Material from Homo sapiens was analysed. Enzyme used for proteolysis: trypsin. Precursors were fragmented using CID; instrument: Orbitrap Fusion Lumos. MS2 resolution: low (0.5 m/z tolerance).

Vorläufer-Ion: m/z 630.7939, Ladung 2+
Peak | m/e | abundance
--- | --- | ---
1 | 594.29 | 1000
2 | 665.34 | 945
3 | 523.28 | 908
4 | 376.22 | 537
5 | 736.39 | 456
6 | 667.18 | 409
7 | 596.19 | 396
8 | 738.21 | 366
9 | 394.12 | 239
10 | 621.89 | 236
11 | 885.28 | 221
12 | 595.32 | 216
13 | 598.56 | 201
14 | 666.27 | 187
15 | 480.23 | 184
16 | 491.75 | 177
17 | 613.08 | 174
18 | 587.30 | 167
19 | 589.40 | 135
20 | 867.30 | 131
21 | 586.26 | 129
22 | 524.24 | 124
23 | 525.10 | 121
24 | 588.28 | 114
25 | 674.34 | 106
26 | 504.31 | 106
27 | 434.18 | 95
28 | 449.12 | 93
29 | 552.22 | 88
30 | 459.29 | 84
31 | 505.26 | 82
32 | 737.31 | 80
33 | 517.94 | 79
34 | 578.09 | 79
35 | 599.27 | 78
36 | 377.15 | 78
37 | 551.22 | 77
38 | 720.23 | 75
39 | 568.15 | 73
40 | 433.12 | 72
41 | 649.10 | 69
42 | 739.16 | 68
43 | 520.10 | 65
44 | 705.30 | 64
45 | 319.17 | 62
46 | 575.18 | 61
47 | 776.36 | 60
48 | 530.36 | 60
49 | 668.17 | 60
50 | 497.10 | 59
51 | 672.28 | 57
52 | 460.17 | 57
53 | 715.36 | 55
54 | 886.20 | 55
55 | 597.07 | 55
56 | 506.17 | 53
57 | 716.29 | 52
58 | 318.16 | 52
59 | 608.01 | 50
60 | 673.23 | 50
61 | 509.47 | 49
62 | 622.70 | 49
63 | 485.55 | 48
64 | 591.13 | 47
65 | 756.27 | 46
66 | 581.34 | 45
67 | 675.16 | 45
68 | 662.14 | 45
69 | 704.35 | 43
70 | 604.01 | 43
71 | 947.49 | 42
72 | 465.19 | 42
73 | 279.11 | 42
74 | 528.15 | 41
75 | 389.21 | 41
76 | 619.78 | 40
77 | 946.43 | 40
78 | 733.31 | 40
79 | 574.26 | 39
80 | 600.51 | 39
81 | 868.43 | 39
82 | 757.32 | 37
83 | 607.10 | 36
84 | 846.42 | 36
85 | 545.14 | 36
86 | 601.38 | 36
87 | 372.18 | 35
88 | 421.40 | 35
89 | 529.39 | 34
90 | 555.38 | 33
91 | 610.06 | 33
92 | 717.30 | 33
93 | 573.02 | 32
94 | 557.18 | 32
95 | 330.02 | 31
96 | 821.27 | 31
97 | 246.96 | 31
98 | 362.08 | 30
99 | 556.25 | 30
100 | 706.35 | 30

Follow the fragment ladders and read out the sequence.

Charge 2+ and m/z 630.7939 put the neutral mass of the precursor at 1259.573 Da.

The y series is read from the C-terminus and starts from water plus a proton (19.018):
y1 376.22: +357.20 = K(+229.16)
y2 523.28: +147.06 = maybe F, or M(+15.99)
y3 594.29: +71.01 = A
y4 665.34: +71.05 = A
y5 736.39: +71.05 = A
From the last y ion to the whole peptide (MH+): 524.19 = residues left unassigned

b ladder, starting at 1.007 for a proton, read from the N-terminus:
b2 279.11: +278.10 = perhaps D + Y, or F + M, or M + M(+15.99) (order unknown)
b3 394.12: +115.01 = D
b5 596.19: +202.07 = perhaps A + M, or D + S, or T + T (order unknown)
b6 667.18: +70.99 = A
b7 738.21: +71.03 = A
b8 885.28: +147.07 = maybe F, or M(+15.99)
How far from the last b ion to MH+ minus water? 357.29 = K(+229.16)

From b 394.12, y 736.39 and the neutral mass: 131.08 = M

Result: [278.10 Da]DMAAA[147.07 Da]K(tmt), incomplete where a mass is shown.

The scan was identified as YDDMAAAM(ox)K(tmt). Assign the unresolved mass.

278.10 Da is YD, whose residues add up to 278.090.
147.07 Da is M(ox), whose residues add up to 147.035.
Its calculated mass is 1259.573 Da, and the precursor gives 1259.573.

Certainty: 0.99
Peak labels:
y3	594.29
y4	665.34
y2	523.28
y1	376.22
y5	736.39
b6	667.18
b5	596.19
b7	738.21
b3	394.12
parent-18^2	621.89
b8	885.28
y3+i	595.32
y4+i	666.27
y7^2	491.75
b8-18 or y6	867.30
y2+i	524.24
y6^2	434.18
y5+i	737.31
y1+i	377.15
b7-18	720.23
b7+i	739.16
b6+i	668.17
b8+i	886.20
b5+i	597.07
b2	279.11